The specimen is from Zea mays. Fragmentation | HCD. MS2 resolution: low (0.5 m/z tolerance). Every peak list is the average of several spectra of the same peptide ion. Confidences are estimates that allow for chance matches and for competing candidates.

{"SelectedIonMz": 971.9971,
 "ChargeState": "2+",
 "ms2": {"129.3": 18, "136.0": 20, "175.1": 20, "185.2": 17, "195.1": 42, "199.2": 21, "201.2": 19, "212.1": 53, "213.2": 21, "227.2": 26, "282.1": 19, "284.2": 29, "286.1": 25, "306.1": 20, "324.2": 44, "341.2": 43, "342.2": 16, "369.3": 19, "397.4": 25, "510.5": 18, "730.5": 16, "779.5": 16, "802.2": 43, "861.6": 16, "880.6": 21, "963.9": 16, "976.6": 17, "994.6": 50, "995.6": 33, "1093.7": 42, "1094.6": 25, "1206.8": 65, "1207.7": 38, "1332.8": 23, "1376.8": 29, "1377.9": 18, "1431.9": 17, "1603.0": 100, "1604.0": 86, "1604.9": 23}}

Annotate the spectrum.
y1 at 175.1 | b2-NH3 at 195.1 | b2 at 212.1 | b3-NH3 at 324.2 | b3 at 341.2 | y7 at 779.5 | y15²⁺ at 802.2 | y8 at 880.6 | parent-NH3²⁺ at 963.9 | y9-H2O at 976.6 | y9 at 994.6 | y9 isotope at 995.6 | y10 at 1093.7 | y10 isotope at 1094.6 | y11 at 1206.8 | y11 isotope at 1207.7 | y13 at 1376.8 | y13 isotope at 1377.9 | y15 at 1603.0 | y15 isotope at 1604.0

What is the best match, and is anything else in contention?
NPEPEGILVNTFASLEGR
Probability correct: 0.99

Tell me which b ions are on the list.
b2 and b3.

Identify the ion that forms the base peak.
The ion y15 gives the peak at m/z 1603.0; it corresponds to the last 15 residues (PEGILVNTFASLEGR), charge 1+.

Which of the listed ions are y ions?
y1, y7, y8, y9, y10, y11, y13 and y15.